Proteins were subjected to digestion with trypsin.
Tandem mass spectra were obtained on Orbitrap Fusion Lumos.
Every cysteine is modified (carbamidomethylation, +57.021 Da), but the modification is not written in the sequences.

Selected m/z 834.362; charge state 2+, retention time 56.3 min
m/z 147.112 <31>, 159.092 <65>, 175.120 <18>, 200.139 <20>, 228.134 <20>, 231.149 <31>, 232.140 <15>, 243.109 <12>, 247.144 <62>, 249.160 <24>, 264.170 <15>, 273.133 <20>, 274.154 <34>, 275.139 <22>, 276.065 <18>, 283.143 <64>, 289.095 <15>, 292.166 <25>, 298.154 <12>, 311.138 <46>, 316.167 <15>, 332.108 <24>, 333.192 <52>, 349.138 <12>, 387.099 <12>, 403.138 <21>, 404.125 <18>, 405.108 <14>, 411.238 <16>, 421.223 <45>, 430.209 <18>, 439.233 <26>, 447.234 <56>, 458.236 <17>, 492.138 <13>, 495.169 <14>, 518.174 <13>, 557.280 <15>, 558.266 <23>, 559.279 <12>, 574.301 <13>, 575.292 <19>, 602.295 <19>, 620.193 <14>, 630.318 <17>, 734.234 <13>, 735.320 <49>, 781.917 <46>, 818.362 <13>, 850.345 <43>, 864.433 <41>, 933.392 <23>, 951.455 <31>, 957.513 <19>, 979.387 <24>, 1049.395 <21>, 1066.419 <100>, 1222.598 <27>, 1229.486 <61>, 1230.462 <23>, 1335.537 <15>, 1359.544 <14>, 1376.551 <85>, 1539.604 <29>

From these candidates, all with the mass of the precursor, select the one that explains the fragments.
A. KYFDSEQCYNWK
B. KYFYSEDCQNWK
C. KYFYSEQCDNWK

B. The number of matched b and y ions is 9 for A, 17 for B and 14 for C.

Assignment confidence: 99%
Peak labels:
- y1 +K, 147.112
- y2 +W, 333.192
- y3 +N, 447.234
- y4 +Q, 575.292
- y5 +C, 735.320
- y6 +D, 850.345
- y7 +E, 979.387
- y8 +S, 1066.419
- y9 +Y, 1229.486
- y10 +F, 1376.551
- y11 +Y, 1539.604
- b2 +KY, 292.166
- b3 +F, 439.233
- b4 +Y, 602.295
- b6 +SE, 818.362
- b7 +D, 933.392
- b10 +CQN, 1335.537
- y2-NH3, 316.167
- y3-NH3, 430.209
- y4-H2O, 557.280
- y4-NH3, 558.266
- y8-NH3, 1049.395
- y10-NH3, 1359.544
- b2-H2O, 274.154
- b2-NH3, 275.139
- b3-H2O, 421.223
- a2, 264.170
- a3, 411.238
- a4, 574.301
- internal QN, 243.109
- internal DC, 276.065
- internal YF-CO, 283.143
- internal CQ, 289.095
- internal YF, 311.138
- internal SED, 332.108
- internal CQN, 403.138
- internal DCQ, 404.125
- internal EDC, 405.108
- internal SEDC, 492.138
- internal YSED, 495.169
- immonium W, 159.092